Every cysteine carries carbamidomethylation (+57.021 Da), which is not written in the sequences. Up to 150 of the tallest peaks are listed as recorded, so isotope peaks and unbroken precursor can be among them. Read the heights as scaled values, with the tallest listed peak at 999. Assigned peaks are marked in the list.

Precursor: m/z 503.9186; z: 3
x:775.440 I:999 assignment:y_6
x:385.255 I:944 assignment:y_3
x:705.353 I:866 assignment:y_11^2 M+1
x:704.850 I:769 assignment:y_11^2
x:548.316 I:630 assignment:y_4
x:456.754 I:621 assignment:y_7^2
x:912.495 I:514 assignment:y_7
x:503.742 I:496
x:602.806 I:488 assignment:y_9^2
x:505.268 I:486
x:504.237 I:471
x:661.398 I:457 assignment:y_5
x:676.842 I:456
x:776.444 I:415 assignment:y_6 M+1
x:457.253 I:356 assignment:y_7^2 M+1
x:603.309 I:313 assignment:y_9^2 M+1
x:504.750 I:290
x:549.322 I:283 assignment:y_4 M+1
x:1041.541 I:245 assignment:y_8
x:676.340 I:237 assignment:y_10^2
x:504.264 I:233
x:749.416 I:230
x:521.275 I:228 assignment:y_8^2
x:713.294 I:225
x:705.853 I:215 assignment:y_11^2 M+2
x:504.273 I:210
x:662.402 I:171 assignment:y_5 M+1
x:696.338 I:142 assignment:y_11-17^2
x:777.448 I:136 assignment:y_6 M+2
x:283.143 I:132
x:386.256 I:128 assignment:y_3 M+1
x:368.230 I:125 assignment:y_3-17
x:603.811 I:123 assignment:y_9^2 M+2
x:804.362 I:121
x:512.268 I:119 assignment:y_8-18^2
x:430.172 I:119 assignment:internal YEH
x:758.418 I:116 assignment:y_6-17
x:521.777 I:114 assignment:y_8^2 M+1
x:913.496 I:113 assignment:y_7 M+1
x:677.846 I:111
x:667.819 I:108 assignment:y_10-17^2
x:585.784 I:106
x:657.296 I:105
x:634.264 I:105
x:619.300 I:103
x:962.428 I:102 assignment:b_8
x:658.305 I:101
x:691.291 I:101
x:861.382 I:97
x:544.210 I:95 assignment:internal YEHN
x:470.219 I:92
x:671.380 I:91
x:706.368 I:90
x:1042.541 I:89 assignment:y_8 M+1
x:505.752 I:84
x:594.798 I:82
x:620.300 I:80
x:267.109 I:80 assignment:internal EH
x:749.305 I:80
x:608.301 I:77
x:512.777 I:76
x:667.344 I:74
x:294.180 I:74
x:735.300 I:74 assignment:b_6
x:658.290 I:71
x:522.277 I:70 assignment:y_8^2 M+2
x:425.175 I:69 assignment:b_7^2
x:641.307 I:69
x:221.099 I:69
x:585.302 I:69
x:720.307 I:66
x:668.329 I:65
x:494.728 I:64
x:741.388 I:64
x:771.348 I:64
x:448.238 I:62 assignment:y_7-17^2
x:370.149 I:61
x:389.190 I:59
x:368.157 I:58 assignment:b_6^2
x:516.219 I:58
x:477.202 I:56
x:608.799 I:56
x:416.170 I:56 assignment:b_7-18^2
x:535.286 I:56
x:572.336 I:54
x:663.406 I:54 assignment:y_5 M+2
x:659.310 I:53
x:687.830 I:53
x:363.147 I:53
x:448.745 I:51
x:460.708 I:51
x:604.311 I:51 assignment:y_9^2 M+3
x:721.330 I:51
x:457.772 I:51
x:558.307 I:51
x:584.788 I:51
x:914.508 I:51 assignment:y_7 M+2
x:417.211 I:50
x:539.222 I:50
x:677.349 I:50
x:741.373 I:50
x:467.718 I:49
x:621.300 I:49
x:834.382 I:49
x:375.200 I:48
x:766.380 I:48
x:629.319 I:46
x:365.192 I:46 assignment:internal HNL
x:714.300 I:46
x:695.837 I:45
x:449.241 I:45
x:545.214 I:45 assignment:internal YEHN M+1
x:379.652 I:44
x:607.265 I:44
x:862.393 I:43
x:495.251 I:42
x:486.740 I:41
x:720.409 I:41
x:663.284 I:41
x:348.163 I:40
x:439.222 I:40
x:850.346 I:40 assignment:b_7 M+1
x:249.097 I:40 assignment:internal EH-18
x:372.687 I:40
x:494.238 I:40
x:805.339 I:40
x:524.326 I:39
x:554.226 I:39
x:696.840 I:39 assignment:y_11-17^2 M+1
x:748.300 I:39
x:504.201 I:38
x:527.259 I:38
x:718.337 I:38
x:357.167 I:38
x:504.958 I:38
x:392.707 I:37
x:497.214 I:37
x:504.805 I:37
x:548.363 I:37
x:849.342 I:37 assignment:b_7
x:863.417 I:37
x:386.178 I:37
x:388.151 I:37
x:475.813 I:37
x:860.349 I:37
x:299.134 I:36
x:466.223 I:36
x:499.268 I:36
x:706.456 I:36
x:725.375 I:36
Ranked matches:
1. TGFYEHNLYPLR: 99%
PTMs: none; Calculated monoisotopic mass: 1508.7412 Da; Precursor mass error: -4.8 ppm; Matched intensity: 57%; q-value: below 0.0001; Measured neutral mass: 1508.734 Da; Order not fixed by the main ion series: P10-R12

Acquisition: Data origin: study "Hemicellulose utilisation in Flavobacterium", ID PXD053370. The sample was prepared from Flavobacterium sp. F52. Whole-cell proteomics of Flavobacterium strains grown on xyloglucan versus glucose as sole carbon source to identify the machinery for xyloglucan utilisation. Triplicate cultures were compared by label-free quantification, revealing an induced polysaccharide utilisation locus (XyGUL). Protein digestion was performed with trypsin. For these measurements the instrument was Orbitrap Fusion.